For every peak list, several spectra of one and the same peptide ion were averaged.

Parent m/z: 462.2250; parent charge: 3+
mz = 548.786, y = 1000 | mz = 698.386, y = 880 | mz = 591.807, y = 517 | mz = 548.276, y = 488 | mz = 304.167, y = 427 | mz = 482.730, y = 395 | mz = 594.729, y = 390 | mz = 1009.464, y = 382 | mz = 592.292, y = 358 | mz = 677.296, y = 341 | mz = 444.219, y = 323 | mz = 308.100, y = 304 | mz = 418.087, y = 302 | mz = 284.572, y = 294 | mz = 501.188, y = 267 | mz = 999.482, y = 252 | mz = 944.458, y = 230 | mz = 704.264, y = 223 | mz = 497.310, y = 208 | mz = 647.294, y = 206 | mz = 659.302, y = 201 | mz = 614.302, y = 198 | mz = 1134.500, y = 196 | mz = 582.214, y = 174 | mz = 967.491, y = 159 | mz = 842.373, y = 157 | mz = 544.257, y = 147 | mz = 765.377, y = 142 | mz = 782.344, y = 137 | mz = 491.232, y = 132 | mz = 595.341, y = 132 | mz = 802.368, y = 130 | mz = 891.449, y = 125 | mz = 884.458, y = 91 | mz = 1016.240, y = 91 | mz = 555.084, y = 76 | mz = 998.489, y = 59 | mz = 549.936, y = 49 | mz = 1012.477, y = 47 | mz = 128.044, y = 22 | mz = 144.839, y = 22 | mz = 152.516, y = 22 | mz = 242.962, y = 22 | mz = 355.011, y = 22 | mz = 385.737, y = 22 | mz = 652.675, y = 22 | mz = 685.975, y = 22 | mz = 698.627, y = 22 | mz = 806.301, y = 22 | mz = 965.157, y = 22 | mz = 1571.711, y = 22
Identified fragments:
497.310  y4
698.386  y6 +SN
884.458  y7 +W
998.489  y8 +N
548.276  y9^2 +P
591.807  y10^2 +S
501.188  b5
491.232  y8-NH3^2
544.257  internal WSNR
Ranked matches: {"DSSPNWSNRPPK": "high, 99%"}
Formula: C59H89N19O20; Calculated mass: 1383.6531 Da; Share of listed intensity explained: 27%; Backbone bonds with an ion: 6 of 11

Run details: Taxonomy: Zea mays. Fragmentation was carried out by CID.